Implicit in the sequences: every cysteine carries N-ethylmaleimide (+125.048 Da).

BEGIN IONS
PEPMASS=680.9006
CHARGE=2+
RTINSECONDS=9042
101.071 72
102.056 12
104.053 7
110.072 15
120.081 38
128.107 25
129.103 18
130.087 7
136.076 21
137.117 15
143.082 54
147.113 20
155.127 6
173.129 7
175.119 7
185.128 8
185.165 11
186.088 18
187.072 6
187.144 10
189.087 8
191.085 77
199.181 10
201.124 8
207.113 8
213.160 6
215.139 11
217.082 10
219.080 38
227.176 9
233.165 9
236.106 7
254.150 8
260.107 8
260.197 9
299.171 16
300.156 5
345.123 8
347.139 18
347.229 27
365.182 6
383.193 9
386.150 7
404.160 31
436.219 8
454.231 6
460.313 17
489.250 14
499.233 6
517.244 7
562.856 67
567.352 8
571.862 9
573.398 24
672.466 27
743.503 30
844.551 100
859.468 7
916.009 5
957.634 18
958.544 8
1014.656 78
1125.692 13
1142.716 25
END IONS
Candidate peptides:
1. SMQGITAVLLSLK, probability 0.99
PTMs: none
Calculated monoisotopic mass: 1359.7796 Da
Bond coverage: 11 of 12
Protein match: Vacuolar protein sorting-associated protein 45 (Vps45, Q9VHB5)
Location: 159-171
Neutral mass: 1359.787 Da
Residues the ladder does not order: S1-M2
Identified fragments:
101.071: Q immonium
104.053: M immonium
129.103: y1-H2O+
130.087: y1-NH3+
147.113: y1+
173.129: int LS-CO
185.165: int VL-CO
186.088: int QG
187.144: int IT-CO
191.085: a2+
199.181: int LL-CO
201.124: int LS
213.160: int VL
215.139: int IT
219.080: b2+
227.176: int LL
260.107: int MQ
260.197: y2+
299.171: int QGI
347.139: b3+
347.229: y3+
386.150: b4-H2O+
404.160: b4+
460.313: y4+
489.250: a5+
499.233: b5-H2O+
517.244: b5+
562.856: y11-H2O++
571.862: y11++
573.398: y5+
672.466: y6+
743.503: y7+
844.551: y8+
957.634: y9+
1014.656: y10+
1125.692: y11-NH3+
1142.716: y11+

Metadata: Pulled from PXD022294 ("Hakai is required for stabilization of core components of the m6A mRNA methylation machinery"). The biological source of the sample is Drosophila melanogaster. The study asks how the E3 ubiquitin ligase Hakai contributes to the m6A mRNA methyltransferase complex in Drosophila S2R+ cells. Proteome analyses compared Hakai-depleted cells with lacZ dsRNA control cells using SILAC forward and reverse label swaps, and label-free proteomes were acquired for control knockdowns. Sample conditions: strain: S2R+; material: cells; silac mix: Hakai knockdown (heavy) vs lacZ control knockdown (light), forward. Protein digestion was performed with trypsin. Acquisition: HCD on Q Exactive Plus.